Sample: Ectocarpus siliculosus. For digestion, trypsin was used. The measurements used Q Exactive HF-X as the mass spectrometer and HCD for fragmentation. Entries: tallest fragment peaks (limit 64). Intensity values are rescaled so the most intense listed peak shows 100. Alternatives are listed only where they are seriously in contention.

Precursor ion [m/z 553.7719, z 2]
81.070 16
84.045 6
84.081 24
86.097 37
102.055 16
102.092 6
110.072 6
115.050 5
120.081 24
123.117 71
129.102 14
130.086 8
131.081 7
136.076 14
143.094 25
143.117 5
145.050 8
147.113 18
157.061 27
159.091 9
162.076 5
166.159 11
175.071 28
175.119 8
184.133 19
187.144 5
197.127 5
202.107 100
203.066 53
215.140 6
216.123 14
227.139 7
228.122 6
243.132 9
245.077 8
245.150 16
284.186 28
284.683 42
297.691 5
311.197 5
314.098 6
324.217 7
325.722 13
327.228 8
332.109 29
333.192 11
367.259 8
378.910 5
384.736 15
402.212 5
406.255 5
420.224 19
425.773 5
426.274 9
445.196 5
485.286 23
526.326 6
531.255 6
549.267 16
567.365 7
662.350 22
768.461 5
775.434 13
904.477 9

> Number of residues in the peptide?
It contains 9 residues.

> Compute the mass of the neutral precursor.
With 1.00728 as the proton mass, (m/z − 1.00728) × 2 = 1105.529 Da.

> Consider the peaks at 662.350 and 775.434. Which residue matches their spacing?
Taking the difference yields 113.084, in agreement with leucine or isoleucine (L/I), residue mass 113.084.

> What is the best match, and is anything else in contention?
#1 SDELLESWK	99%

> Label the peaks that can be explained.
84.045 [immonium E-H2O]; 84.081 [immonium K-NH3]; 86.097 [immonium L/I]; 102.055 [immonium E]; 129.102 [y_1-H2O]; 130.086 [y_1-NH3]; 147.113 [y_1]; 159.091 [immonium W]; 175.071 [a_2]; 203.066 [b_2]; 314.098 [b_3-H2O]; 332.109 [b_3]; 333.192 [y_2]; 402.212 [y_3-H2O]; 420.224 [y_3]; 445.196 [b_4]; 531.255 [y_4-H2O]; 549.267 [y_4]; 662.350 [y_5]; 775.434 [y_6]; 904.477 [y_7]

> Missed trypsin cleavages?
Zero.